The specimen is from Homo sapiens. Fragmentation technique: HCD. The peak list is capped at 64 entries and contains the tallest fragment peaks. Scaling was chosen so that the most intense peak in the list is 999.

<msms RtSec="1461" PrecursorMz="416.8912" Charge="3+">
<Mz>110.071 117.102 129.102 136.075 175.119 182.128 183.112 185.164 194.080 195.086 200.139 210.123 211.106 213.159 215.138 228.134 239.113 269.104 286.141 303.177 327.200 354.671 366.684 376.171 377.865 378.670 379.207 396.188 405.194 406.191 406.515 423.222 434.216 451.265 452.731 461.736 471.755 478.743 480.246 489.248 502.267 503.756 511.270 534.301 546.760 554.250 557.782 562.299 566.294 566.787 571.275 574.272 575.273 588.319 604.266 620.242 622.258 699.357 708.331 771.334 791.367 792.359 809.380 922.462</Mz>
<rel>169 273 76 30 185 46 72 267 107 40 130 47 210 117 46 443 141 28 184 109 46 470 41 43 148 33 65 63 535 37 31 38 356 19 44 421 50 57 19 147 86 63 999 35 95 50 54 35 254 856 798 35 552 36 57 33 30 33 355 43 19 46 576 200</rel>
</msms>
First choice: VQVITHHMQR
Probability: 99%
Precursor error: -3.1 ppm
Share of listed intensity explained: 78%
Source protein: Actin-related protein 3 (ACTR3, P61158)
Position in protein: 365-374
Organism: Homo sapiens
Measured neutral mass: 1247.652 Da
Assigned peaks: imm(H) = 110.071 | y1 = 175.119 | int. VI-CO = 185.164 | a2 = 200.139 | b2-H2O = 210.123 | b2-NH3 = 211.106 | int. VI = 213.159 | int. IT = 215.138 | b2 = 228.134 | int. TH = 239.113 | int. HM = 269.104 | y4²⁺ = 286.141 | y2 = 303.177 | b3 = 327.200 | y5²⁺ = 354.671 | int. THH = 376.171 | y6-H2O²⁺ = 396.188 | y6²⁺ = 405.194 | y3 = 434.216 | int. VITH = 451.265 | y7-H2O²⁺ = 452.731 | y7²⁺ = 461.736 | y8-H2O²⁺ = 502.267 | y8²⁺ = 511.270 | y4-NH3 = 554.250 | y9-H2O²⁺ = 566.294 | y9-NH3²⁺ = 566.787 | y4 = 571.275 | y5 = 708.331 | y6-H2O = 791.367 | y6-NH3 = 792.359 | y6 = 809.380 | y7 = 922.462